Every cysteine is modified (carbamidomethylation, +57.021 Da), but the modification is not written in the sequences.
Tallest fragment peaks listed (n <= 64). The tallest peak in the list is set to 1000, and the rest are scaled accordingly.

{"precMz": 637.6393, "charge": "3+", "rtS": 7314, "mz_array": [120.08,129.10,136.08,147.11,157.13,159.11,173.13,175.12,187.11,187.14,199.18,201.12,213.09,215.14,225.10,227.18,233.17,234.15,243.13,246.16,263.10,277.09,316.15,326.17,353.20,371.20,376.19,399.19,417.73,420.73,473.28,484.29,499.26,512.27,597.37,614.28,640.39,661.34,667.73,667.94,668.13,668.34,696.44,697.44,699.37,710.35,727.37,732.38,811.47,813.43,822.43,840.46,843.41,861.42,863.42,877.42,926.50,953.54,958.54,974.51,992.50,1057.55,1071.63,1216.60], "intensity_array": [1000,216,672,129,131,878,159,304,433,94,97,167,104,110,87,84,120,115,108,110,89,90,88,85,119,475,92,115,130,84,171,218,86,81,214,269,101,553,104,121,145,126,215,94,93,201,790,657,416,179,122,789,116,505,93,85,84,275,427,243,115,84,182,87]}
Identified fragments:
  159.11 a2
  732.38 y7
  661.34 y6
  861.42 y8
  187.11 b2
  175.12 y1
  974.51 y9
  473.28 y4
  843.41 y8-H2O
  399.19 b4-H2O
  246.16 y2
  316.15 b3
  512.27 b5-H2O
ID: SVETLM(ox)EMIEAGMNIAR
Estimated probability: 55%
Could also be: SVETLMEM(ox)IEAGMNIAR (confidence 45%)
The doubt is over which residue is modified.

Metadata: Digestion protease: trypsin. The instrument used was Q Exactive HF.